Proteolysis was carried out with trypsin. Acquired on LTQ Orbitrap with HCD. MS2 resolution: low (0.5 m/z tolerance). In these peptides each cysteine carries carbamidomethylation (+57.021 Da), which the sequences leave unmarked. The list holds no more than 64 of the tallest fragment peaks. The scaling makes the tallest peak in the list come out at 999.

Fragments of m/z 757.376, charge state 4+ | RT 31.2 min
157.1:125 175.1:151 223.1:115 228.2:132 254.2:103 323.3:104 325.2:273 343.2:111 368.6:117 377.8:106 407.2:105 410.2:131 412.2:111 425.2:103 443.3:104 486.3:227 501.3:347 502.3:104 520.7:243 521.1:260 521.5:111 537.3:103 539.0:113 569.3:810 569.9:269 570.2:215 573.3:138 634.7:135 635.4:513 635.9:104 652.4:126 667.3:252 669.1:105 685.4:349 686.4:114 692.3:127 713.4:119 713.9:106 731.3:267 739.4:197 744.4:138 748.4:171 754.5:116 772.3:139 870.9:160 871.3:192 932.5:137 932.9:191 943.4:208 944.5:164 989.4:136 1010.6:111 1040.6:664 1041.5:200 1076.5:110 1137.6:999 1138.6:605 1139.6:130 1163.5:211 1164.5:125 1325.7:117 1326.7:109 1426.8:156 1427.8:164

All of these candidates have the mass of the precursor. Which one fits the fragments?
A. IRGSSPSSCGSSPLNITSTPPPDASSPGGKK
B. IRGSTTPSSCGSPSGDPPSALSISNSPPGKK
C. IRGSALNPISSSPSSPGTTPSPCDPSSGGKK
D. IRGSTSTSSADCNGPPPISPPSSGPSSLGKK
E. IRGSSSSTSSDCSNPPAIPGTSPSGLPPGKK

Option A.

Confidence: 99%
Annotation:
b7++ 343.2
y5+ 486.3
b5+ 501.3
b5+ iso1 502.3
b11++ 539.0
y12++ 569.3
y6+ 573.3
b7-H2O+ 667.3
b7+ 685.4
b7+ iso1 686.4
y8-H2O+ 713.4
y15++ 713.9
y8+ 731.3
b15++ or a8+ 744.4
b8-H2O+ 754.5
b8+ 772.3
b9+ or y19++ 932.5
y10+ 943.4
b10+ 989.4
y21-H2O++ 1010.6
y11+ 1040.6
y11+ iso1 1041.5
b11+ 1076.5
y12+ 1137.6
y12+ iso1 1138.6
b12+ 1163.5
b12+ iso1 1164.5
y14+ 1325.7
y14+ iso1 1326.7
y15+ 1426.8
y15+ iso1 1427.8